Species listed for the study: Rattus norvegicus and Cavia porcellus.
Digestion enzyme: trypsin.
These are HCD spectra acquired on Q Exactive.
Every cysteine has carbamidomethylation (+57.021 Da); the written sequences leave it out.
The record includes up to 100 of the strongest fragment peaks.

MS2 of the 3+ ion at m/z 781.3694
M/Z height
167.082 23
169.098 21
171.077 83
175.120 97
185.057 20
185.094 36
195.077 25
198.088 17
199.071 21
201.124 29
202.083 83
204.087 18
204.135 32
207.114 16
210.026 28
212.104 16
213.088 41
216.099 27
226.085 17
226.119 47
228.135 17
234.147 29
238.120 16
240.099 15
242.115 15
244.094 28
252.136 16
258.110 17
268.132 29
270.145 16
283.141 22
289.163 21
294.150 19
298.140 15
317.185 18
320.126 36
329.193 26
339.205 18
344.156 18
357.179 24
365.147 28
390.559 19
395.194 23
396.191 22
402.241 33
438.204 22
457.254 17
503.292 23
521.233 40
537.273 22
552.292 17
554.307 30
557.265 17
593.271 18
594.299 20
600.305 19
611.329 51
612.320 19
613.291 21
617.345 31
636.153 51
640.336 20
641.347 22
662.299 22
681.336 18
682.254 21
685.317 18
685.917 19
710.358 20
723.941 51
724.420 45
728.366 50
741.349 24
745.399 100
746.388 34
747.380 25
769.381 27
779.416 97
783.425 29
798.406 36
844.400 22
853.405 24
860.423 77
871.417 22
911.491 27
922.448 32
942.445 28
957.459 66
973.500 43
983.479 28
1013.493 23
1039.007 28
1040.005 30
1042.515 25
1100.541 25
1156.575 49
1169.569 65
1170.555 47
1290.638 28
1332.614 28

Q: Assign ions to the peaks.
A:
y1 175.12
b2-NH3 185.06
b2 202.08
y2 289.16
internal ATM(ox) 320.13
internal QNT 344.16
internal IDQ 357.18
b3 365.15
y3 402.24
y4 503.29
y5-NH3 600.31
y5 617.35
y6-NH3 728.37
y6 745.40
y7 860.42
y8 973.50
y11 1290.64

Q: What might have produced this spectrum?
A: SNYATM(ox)RPDSTEIDQNTINR
Probability: 0.99

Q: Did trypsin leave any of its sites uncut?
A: No missed sites.

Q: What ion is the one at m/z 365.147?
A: m/z 365.147 = b3; the first 3 residues (SNY), charge 1+.

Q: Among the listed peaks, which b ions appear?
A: b2 and b3.